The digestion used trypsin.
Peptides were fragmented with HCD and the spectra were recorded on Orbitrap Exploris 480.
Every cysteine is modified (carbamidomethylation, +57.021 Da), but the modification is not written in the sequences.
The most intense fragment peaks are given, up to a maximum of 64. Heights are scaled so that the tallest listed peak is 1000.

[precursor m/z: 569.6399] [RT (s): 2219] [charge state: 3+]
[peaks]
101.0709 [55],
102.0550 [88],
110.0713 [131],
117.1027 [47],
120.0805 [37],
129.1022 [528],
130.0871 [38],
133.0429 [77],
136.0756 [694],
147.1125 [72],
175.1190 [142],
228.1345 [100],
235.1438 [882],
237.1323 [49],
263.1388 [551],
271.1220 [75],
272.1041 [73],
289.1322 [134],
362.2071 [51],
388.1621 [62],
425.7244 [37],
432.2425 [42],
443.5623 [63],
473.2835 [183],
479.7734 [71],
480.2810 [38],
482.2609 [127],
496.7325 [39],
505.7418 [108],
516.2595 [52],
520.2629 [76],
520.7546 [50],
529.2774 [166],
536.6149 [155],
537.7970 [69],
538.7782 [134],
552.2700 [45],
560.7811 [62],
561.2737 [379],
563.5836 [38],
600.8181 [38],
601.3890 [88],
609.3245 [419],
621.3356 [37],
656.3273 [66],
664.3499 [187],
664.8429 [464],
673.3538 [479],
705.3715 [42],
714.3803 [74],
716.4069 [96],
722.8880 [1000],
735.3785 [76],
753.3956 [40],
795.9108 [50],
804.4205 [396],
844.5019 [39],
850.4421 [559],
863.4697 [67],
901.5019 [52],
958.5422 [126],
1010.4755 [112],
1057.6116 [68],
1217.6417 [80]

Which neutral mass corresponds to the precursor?
The calculation (m/z − 1.00728) × 3 returns 1705.898 Da.

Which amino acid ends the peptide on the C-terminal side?
R = arginine.

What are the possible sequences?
{"VYVQCVNKDKGAVAR": "99%"}

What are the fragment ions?
y1: 175.1190
y5: 473.2835
y7: 716.4069
y8: 844.5019
y9: 958.5422
y9++: 479.7734
y10: 1057.6116
y11: 1217.6417
y11++: 609.3245
y12++: 673.3538
y13++: 722.8880
y13+++: 482.2609
y14++: 804.4205
y14+++: 536.6149
b2: 263.1388
b3: 362.2071
y12-H2O++: 664.3499
y12-NH3++: 664.8429
y13-NH3++: 714.3803
y14-NH3++: 795.9108
a2: 235.1438
int. VQ: 228.1345
int. VQC: 388.1621
imm(Q): 101.0709
imm(C(cam)): 133.0429
imm(Y): 136.0756